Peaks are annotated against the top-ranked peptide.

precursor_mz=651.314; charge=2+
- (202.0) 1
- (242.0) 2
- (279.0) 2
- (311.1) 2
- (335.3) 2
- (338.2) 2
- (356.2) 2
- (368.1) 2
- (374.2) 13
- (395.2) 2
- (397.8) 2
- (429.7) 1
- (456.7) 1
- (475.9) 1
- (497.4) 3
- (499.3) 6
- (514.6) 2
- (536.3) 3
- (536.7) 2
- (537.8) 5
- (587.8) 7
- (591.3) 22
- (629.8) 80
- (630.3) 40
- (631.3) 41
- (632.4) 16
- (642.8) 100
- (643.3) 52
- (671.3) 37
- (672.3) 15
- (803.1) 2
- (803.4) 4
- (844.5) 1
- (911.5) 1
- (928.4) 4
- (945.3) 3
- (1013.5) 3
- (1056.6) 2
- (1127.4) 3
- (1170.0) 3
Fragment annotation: y3-H2O (356.2); y3 (374.2); b4 (499.3); y5 (631.3); y5 iso1 (632.4); b6 (671.3); b6 iso1 (672.3); y7 (803.4); b8 (928.4); b10 (1127.4)
First choice: (carb)-AVREGDQEQAR (prob. 0.70)
Neutral mass: 1300.613 Da

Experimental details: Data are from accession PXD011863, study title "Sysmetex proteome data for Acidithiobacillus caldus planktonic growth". Taxon: Acidithiobacillus caldus. Recorded for this sample: material: planktonic cells. Cleaved with trypsin. Run on LTQ Orbitrap Elite. Fragments were measured at unit resolution, so match them within 0.5 m/z.